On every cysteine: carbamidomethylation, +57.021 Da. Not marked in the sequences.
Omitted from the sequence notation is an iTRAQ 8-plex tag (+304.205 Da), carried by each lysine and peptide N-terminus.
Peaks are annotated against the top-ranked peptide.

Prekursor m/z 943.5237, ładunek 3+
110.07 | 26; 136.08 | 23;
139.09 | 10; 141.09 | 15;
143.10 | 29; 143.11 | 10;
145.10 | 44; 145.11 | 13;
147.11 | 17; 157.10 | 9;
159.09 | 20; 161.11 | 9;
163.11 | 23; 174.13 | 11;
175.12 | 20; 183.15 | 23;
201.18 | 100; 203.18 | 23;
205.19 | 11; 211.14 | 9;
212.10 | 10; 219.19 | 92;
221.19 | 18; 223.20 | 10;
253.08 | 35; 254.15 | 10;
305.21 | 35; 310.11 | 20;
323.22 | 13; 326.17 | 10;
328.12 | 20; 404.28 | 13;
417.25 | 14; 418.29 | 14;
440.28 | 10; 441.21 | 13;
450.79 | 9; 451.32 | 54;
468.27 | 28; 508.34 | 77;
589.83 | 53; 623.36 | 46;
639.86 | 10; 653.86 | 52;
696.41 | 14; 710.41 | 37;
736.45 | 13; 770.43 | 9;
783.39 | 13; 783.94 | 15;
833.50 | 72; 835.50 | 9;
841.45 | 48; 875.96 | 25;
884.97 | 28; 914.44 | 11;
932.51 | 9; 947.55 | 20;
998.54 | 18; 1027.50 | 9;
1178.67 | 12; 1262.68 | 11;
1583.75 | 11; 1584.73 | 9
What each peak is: y(1) +K = 451.32, y(2) +G = 508.34, y(3) +D = 623.36, y(4) +I = 736.45, y(5) +P = 833.50, y(5)++ = 417.25, y(6) +N = 947.55, y(9) +DSL = 1262.68, b(1) +Y = 468.27, b(2)++ +K = 450.79, b(4) +YD = 1178.67, b(4)++ = 589.83, b(5)++ +Q = 653.86, b(6)++ +L = 710.41, b(7)++ +F = 783.94, b(8)++ +D = 841.45, b(9)++ +S = 884.97, b(11)++ +LN = 998.54, b(9)-H2O++ = 875.96, b(10)-H2O++ = 932.51, a(1) = 440.28, int. PI-CO = 183.15, int. PI = 211.14, int. NP = 212.10, int. PID = 326.17, Y immonium = 136.08
Top candidate: YKYDQLFDSLNPIDGK (prob. 0.99)
PTMs: only the fixed ones | Monoisotopic mass: 2827.5524 Da | Precursor error: -1.1 ppm | Intensity explained: 48% | Bond coverage: 14 of 15 | Protein: EH domain-containing protein 1 (C7M84_003308, A0A3R7N5R2) | Taxon: Penaeus vannamei | Measured neutral mass: 2827.549 Da

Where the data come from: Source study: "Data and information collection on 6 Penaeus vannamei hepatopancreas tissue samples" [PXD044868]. Sample origin: Penaeus vannamei. Recorded for this sample: material: hepatopancreas; treatment: white spot syndrome virus infection; time: 12 h post infection. Peptides were generated by digestion with trypsin. The experiment used Q Exactive HF as its mass spectrometer.